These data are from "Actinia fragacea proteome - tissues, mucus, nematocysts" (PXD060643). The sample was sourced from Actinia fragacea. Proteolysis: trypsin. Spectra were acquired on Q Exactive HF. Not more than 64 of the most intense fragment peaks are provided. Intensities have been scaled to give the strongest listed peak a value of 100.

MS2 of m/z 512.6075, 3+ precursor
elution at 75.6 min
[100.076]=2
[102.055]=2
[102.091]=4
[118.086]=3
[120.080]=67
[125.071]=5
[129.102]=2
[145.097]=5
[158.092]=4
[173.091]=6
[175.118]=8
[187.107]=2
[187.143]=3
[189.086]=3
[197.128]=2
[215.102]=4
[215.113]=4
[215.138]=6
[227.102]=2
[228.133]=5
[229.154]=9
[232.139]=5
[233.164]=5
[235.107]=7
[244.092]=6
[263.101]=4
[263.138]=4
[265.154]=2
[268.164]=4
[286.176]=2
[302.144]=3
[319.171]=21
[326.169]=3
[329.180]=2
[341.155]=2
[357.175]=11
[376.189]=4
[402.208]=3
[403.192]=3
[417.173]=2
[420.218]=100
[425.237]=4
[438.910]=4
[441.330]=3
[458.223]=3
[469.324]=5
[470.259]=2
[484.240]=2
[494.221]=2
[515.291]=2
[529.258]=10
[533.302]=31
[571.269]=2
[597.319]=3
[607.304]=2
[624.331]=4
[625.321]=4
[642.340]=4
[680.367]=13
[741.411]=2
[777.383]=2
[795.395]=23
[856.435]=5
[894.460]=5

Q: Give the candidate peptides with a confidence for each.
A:
* ATLNELVDFITSGR (0.99)

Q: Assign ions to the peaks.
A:
- y1, 175.118
- y2, 232.139
- y3, 319.171
- y4, 420.218
- y5, 533.302
- y6, 680.367
- y7, 795.395
- y8, 894.460
- b2, 173.091
- b3, 286.176
- b5, 529.258
- b6, 642.340
- b7, 741.411
- b8, 856.435
- y1-NH3, 158.092
- y2-NH3, 215.113
- y3-NH3, 302.144
- y4-H2O, 402.208
- y4-NH3, 403.192
- y5-H2O, 515.291
- y7-H2O, 777.383
- b3-H2O, 268.164
- b6-H2O, 624.331
- b6-NH3, 625.321
- a2, 145.097
- VD-CO internal, 187.107
- TL-CO internal, 187.143
- TS internal, 189.086
- TL-H2O internal, 197.128
- VD internal, 215.102
- TL internal, 215.138
- LN internal, 228.133
- DF-CO internal, 235.107
- NE internal, 244.092
- DF internal, 263.101
- TLN internal, 329.180
- LNE internal, 357.175
- TLNE internal, 458.223
- LNEL internal, 470.259
- imm. E, 102.055
- imm. F, 120.080

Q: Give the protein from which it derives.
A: Serine/threonine protein phosphatase 2A regulatory subunit (LOC116288369, A0A6P8HEK3, Actinia tenebrosa), residues 106 to 119.

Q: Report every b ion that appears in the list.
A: b2, b3, b5, b6, b7 and b8.